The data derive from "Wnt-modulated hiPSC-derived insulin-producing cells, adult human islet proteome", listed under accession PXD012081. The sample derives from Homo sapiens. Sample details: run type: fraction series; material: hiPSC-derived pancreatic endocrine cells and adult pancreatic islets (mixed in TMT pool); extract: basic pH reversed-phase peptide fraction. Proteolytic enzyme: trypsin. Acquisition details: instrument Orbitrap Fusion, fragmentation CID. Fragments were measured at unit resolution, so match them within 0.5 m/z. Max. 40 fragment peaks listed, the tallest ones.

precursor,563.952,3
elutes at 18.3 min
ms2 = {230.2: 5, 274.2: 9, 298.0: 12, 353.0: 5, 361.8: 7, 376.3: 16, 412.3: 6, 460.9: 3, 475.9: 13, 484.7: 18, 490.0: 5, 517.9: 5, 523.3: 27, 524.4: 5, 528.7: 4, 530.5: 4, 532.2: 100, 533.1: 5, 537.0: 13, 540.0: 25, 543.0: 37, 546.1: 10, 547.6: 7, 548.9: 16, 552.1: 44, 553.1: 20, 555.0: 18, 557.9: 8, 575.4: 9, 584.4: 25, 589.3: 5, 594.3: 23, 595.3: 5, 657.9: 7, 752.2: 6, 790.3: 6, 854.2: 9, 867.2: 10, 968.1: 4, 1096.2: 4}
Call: [TMT6plex]-TEEYDTQAM[Oxidation]K[TMT6plex] (0.99)
Modifications: a TMT 6/10/11-plex tag on the N-terminus, oxidation on M9 and a TMT 6/10/11-plex tag on K10
Chemical formula: C66[13C]8H118N14[15N]2O26S
Monoisotopic mass: 1688.8333 Da
Matched intensity: 42%
Protein match: Lipid scramblase CLPTM1L (CLPTM1L, Q96KA5)
Residues: 393-402
Organism: Homo sapiens
Measured neutral mass: 1688.834 Da
Order not fixed by the main ion series: T1-E3
Annotation: 298.0 y3^2; 361.8 y4^2; 376.3 y1; 412.3 y5^2; 460.9 y6-H2O^2; 475.9 b6-H2O^2; 484.7 b6^2; 523.3 y2; 524.4 y2 13C; 540.0 b7-H2O^2; 548.9 b7^2; 575.4 b8-H2O^2; 584.4 b8^2; 589.3 b3; 594.3 y3; 595.3 y3 13C; 657.9 b9^2; 752.2 b4; 867.2 b5